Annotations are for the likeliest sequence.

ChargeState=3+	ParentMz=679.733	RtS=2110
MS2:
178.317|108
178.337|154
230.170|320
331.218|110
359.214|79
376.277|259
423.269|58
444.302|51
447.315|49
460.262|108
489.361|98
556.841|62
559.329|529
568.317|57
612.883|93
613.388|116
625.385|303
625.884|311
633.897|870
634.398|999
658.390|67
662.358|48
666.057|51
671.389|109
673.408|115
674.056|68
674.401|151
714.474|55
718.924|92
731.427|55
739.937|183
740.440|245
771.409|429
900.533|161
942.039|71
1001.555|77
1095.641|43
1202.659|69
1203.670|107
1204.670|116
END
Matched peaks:
376.277,y1
673.408,y4
633.897,y9++
739.937,y11++
331.218,b1
444.302,b2
559.329,b3
771.409,b5
731.427,b11++
625.385,y9-NH3++
674.056,parent-NH3+++
230.170,tag ion
625.884,y9-NH3++ 13C
634.398,y9++ 13C
740.440,y11++ 13C
Top hit: [+229.1629]-TLDPDPAIRRPAEK[+229.1629]
Conf.: firm, 99%
Runners-up: nothing close
PTMs: a TMT 6/10/11-plex tag on the N-terminus and a TMT 6/10/11-plex tag on K14; Theoretical neutral mass: 2036.1784 Da; Cleavages seen: 7 of 13; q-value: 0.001; Protein match: Exportin-2 (CSE1L, P55060); Residues: 18-31; Protein's organism: Homo sapiens

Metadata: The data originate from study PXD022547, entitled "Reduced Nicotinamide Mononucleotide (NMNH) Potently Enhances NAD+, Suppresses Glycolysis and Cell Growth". The specimen is from Homo sapiens. The sample: material: cultured cells. Peptides were generated by digestion with trypsin. Tandem mass spectra were obtained on Orbitrap Fusion Lumos by means of HCD fragmentation.